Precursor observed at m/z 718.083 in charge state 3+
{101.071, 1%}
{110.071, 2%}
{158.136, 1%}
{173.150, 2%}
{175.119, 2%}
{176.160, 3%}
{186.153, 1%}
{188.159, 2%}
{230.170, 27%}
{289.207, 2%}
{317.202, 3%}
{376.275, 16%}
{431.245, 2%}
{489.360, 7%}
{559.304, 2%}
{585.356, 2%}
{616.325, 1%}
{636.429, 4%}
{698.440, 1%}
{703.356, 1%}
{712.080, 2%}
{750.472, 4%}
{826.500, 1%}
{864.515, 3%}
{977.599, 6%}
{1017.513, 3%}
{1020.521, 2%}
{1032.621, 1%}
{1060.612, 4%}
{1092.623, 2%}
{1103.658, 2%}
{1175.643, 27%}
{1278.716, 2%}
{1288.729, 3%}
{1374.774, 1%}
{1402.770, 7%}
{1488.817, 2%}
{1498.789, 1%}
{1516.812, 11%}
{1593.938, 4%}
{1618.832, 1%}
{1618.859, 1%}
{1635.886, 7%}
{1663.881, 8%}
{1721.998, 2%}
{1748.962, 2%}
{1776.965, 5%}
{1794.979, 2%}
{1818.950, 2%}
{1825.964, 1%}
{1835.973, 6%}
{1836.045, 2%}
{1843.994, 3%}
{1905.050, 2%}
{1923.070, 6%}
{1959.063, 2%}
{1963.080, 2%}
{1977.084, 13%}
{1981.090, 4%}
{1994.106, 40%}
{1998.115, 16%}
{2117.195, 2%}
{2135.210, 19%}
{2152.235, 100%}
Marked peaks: 376.28: y1+ +K(tmt), 489.36: y2+ +I, 636.43: y3+ +F, 750.47: y4+ +N, 864.52: y5+ +N, 977.60: y6+ +L, 1092.62: y7+ +D, 1593.94: y10+ +GSK(tmt), 1722.00: y11+ +Q, 1836.05: y12+ +N, 317.20: b1+ +(tmt)-S, 431.25: b2+ +N, 559.30: b3+ +Q, 616.33: b4+ +G, 703.36: b5+ +S, 1060.61: b6+ +K(tmt), 1175.64: b7+ +D, 1288.73: b8+ +L, 1402.77: b9+ +N, 1516.81: b10+ +N, 1663.88: b11+ +F, 1776.97: b12+ +I, 1498.79: b10-H2O+, 289.21: a1+, 1032.62: a6+, 1374.77: a9+, 1488.82: a10+, 1635.89: a11+, 1748.96: a12+, 712.08: precursor-H2O+++, 2152.24: precursor+, 101.07: imm. Q, 230.17: intact tag
Rank 1: (tmt)-SNQGSK(tmt)DLNNFIK(tmt)
Probability correct: 0.99
Elemental formula: C86[13C]12H161N22[15N]3O28; Theoretical neutral mass: 2151.2257 Da; Matched intensity: 64%; Cleavages seen: 12 of 12; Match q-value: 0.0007; Species: Homo sapiens; Stretches of unproven order: none

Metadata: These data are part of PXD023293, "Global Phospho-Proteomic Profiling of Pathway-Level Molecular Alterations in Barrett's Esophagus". The biological source of the sample is Homo sapiens. Conditions of this sample: material: esophageal biopsy; multiplexed: Barrett's esophagus, paired adjacent normal and non-Barrett's control biopsies. Digestion: trypsin. Acquisition was done on Q Exactive HF-X. Note that fragments of known charge are reported as if singly charged.